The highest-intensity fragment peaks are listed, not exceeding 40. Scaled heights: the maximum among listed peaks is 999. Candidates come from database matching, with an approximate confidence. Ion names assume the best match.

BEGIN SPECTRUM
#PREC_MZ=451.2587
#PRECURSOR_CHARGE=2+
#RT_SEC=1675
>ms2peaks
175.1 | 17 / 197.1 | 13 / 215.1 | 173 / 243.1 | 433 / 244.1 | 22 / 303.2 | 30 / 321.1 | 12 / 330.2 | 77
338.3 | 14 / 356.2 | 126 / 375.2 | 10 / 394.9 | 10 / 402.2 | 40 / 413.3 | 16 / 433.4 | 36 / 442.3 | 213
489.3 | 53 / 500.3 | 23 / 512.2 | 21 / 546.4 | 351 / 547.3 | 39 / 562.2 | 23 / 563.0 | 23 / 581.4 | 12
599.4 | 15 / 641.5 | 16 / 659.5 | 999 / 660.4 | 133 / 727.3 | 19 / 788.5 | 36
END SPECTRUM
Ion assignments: 303.2 = y2; 402.2 = y3; 489.3 = y4; 546.4 = y5; 659.5 = y6; 330.2 = y6++; 788.5 = y7; 243.1 = b2; 356.2 = b3; 413.3 = b4; 500.3 = b5; 581.4 = b6-H2O; 215.1 = a2; 442.3 = prec-H2O++; 547.3 = y5 iso1; 660.4 = y6 iso1
First choice: LELGSVQR, probability 99%
Modifications: none | Monoisotopic mass: 900.5029 Da | Bond coverage: 6 of 7 | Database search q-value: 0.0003 | Measured neutral mass: 900.503 Da | Stretches of unproven order: Q7-R8

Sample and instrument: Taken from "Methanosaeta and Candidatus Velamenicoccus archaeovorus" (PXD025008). Sample details: run type: fraction series; organism: Methanosaeta and Candidatus Velamenicoccus archaeovorus (enrichment culture); material: cells; medium: methanogenic medium with limonene as carbon source; fraction: gel slice 10. The proteins had been digested by trypsin. Recorded with CID fragmentation (instrument: LTQ Orbitrap Velos). Fragment tolerance: 0.5 m/z.